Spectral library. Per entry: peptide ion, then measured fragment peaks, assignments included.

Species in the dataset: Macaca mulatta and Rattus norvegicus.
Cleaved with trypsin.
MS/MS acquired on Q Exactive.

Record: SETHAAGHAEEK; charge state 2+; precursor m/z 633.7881
```
	pico 97.4929 intens. 0.05
	pico 101.0711 intens. 0.05
	pico 110.0712 intens. 0.76 = immonium H
	pico 112.0867 intens. 0.05
	pico 129.1020 intens. 0.53 = y1-H2O
	pico 130.0859 intens. 0.18 = y1-NH3
	pico 134.9928 intens. 0.11
	pico 147.1125 intens. 0.38 = y1
	pico 175.1183 intens. 0.48
	pico 189.0862 intens. 0.28 = a2
	pico 195.0866 intens. 0.11 = int. GH
	pico 209.1030 intens. 0.22 = int. HA
	pico 211.1177 intens. 0.13 = int. TH-CO
	pico 217.0812 intens. 0.35 = b2
	pico 218.1493 intens. 0.11
	pico 239.1134 intens. 0.31 = int. TH
	pico 240.1331 intens. 0.14
	pico 258.1441 intens. 0.40 = y2-H2O
	pico 266.1238 intens. 0.06 = int. AGH
	pico 276.1548 intens. 0.35 = y2
	pico 287.0977 intens. 0.19
	pico 288.2016 intens. 0.05
	pico 310.1494 intens. 0.15 = int. THA
	pico 337.1607 intens. 0.15 = int. HAAG
	pico 373.1840 intens. 0.07
	pico 387.1860 intens. 0.24 = y3-H2O
	pico 390.2037 intens. 0.05
	pico 396.1761 intens. 0.20 = b8²⁺
	pico 405.1969 intens. 0.16 = y3
	pico 409.1839 intens. 0.11
	pico 417.2460 intens. 0.11
	pico 420.1344 intens. 0.16
	pico 427.1920 intens. 0.27 = a4
	pico 431.6926 intens. 0.17 = b9²⁺
	pico 437.1750 intens. 0.05 = b4-H2O
	pico 455.1869 intens. 0.29 = b4
	pico 475.2264 intens. 0.36 = y9²⁺
	pico 496.2141 intens. 0.17 = b10²⁺
	pico 498.2332 intens. 0.20
	pico 525.7510 intens. 0.29 = y10²⁺
	pico 526.2228 intens. 0.32 = b5
	pico 537.2375 intens. 0.05
	pico 560.7322 intens. 0.13 = b11²⁺
	pico 584.7640 intens. 0.06
	pico 595.2523 intens. 0.05
	pico 597.2607 intens. 0.17 = b6
	pico 613.2853 intens. 0.13
	pico 615.2904 intens. 0.14
	pico 616.2848 intens. 0.15
	pico 617.3075 intens. 0.07
	pico 624.7762 intens. 0.18 = precursor-H2O²⁺
	pico 654.2764 intens. 0.15 = b7
	pico 666.2817 intens. 0.15
	pico 670.3149 intens. 0.34 = y6
	pico 741.3506 intens. 0.74 = y7
	pico 763.3406 intens. 0.11 = a8
	pico 791.3382 intens. 0.12 = b8
	pico 794.3740 intens. 0.05 = y8-H2O
	pico 812.3865 intens. 1.00 = y8
	pico 862.3788 intens. 0.12 = b9
	pico 949.4457 intens. 0.26 = y9
	pico 991.4189 intens. 0.23 = b10
	pico 1050.4825 intens. 0.07
	pico 1120.4413 intens. 0.06
```
Assignment confidence: 99%

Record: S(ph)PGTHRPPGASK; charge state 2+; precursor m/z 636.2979
```
	pico 97.4930 intens. 0.03
	pico 102.0552 intens. 0.04
	pico 110.0718 intens. 0.02 = immonium H
	pico 112.0874 intens. 0.02 = immonium R-NH3
	pico 129.1024 intens. 0.26 = y1-H2O
	pico 130.0860 intens. 0.04 = y1-NH3
	pico 136.0618 intens. 0.10
	pico 139.0863 intens. 0.03
	pico 147.1125 intens. 0.10 = y1
	pico 152.0566 intens. 0.02
	pico 167.0812 intens. 0.02 = b2-H3PO4
	pico 175.0711 intens. 0.02
	pico 175.1188 intens. 0.09
	pico 185.0914 intens. 0.02
	pico 200.1397 intens. 0.03
	pico 224.1029 intens. 0.19 = b3-H3PO4
	pico 226.1543 intens. 0.02
	pico 234.1450 intens. 0.07 = y2
	pico 244.1654 intens. 0.04
	pico 258.1084 intens. 0.04
	pico 272.1715 intens. 0.05
	pico 307.1395 intens. 0.02
	pico 325.1506 intens. 0.02 = b4-H3PO4
	pico 357.1406 intens. 0.02
	pico 425.2388 intens. 0.04 = y8²⁺
	pico 428.2135 intens. 0.04
	pico 449.2520 intens. 0.02
	pico 459.2556 intens. 0.02 = y5
	pico 462.2082 intens. 0.04 = b5-H3PO4
	pico 464.7414 intens. 0.02
	pico 466.7545 intens. 0.02 = y9-H2O²⁺
	pico 475.7614 intens. 0.14 = y9²⁺
	pico 488.7514 intens. 0.04
	pico 495.2674 intens. 0.05 = y10-H2O²⁺
	pico 496.2627 intens. 0.05
	pico 504.2746 intens. 0.10 = y10²⁺
	pico 514.2574 intens. 0.04 = b11-H3PO4²⁺
	pico 523.2618 intens. 0.18
	pico 538.2354 intens. 0.02
	pico 538.3006 intens. 0.05 = y6-H2O
	pico 539.2991 intens. 0.07
	pico 543.7905 intens. 0.07 = y11-H2O²⁺
	pico 549.2920 intens. 0.04 = int. PGTHR
	pico 552.7983 intens. 0.27 = y11²⁺
	pico 556.3092 intens. 0.22 = y6
	pico 569.2929 intens. 0.06
	pico 576.2902 intens. 0.02
	pico 578.3034 intens. 0.22
	pico 578.8007 intens. 0.22
	pico 579.2946 intens. 0.06
	pico 586.7794 intens. 0.13
	pico 587.3094 intens. 1.00 = precursor-H3PO4²⁺
	pico 596.3128 intens. 0.02
	pico 596.8138 intens. 0.04
	pico 618.3089 intens. 0.11 = b6-H3PO4
	pico 618.7062 intens. 0.02
	pico 627.2961 intens. 0.02 = precursor-H2O²⁺
	pico 627.7869 intens. 0.02 = precursor-NH3²⁺
	pico 712.4103 intens. 0.08 = y7
	pico 849.4697 intens. 0.07 = y8
	pico 932.5036 intens. 0.02 = y9-H2O
	pico 940.4937 intens. 0.02
	pico 950.5127 intens. 0.15 = y9
	pico 1007.5320 intens. 0.04 = y10
```
Assignment confidence: 99%

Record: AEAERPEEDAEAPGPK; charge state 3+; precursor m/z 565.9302
```
	pico 127.0860 intens. 0.06 = int. PG-CO
	pico 129.0655 intens. 0.07
	pico 129.1019 intens. 0.48 = y1-H2O
	pico 130.0857 intens. 0.14 = y1-NH3
	pico 136.0752 intens. 0.07
	pico 141.1015 intens. 0.09 = int. AP-CO
	pico 147.1123 intens. 0.26 = y1
	pico 155.0809 intens. 0.38 = int. PG
	pico 157.1331 intens. 0.43
	pico 169.0965 intens. 0.07 = int. AP
	pico 169.1329 intens. 0.08
	pico 173.0914 intens. 0.80 = a2
	pico 175.1180 intens. 0.16
	pico 185.1280 intens. 0.15
	pico 201.0860 intens. 0.46 = b2
	pico 201.1235 intens. 0.06
	pico 217.0800 intens. 0.13 = int. ED-CO
	pico 226.1541 intens. 0.07 = y2-H2O
	pico 240.0964 intens. 0.10
	pico 242.1489 intens. 0.09
	pico 243.1086 intens. 0.11
	pico 244.1646 intens. 0.24 = y2
	pico 245.0756 intens. 0.20 = int. ED
	pico 272.1226 intens. 0.07 = b3
	pico 277.1542 intens. 0.08
	pico 301.1855 intens. 0.09 = y3
	pico 341.1801 intens. 0.06
	pico 353.1813 intens. 0.07
	pico 357.1870 intens. 0.09 = int. AER
	pico 398.2384 intens. 0.69 = y4
	pico 407.7169 intens. 0.10
	pico 441.7721 intens. 0.17
	pico 450.2326 intens. 0.11
	pico 459.3283 intens. 0.08
	pico 469.2762 intens. 0.23 = y5
	pico 530.3647 intens. 0.12
	pico 559.3171 intens. 0.19
	pico 583.2829 intens. 0.06
	pico 598.3195 intens. 0.11 = y6
	pico 618.3068 intens. 0.12
	pico 643.4480 intens. 0.13
	pico 646.3480 intens. 0.10
	pico 648.3126 intens. 0.08 = y12²⁺
	pico 669.3572 intens. 0.13 = y7
	pico 712.3284 intens. 0.08
	pico 712.8327 intens. 0.13 = y13²⁺
	pico 731.3618 intens. 0.15
	pico 733.3797 intens. 0.61
	pico 739.3491 intens. 0.06 = y14-H2O²⁺
	pico 748.3514 intens. 1.00 = y14²⁺
	pico 784.3840 intens. 0.08 = y8
	pico 802.4065 intens. 0.07
	pico 803.8687 intens. 0.09 = y15-H2O²⁺
	pico 812.8775 intens. 0.12 = y15²⁺
	pico 814.4252 intens. 0.11
	pico 827.3411 intens. 0.14
	pico 888.4826 intens. 0.07
	pico 899.4514 intens. 0.07
	pico 976.5285 intens. 0.06
	pico 1027.4280 intens. 0.21 = b9
	pico 1070.4806 intens. 0.07
	pico 1098.4628 intens. 0.28 = b10
	pico 1139.5200 intens. 0.09 = y11
	pico 1252.5353 intens. 0.08
```
Assignment confidence: 99%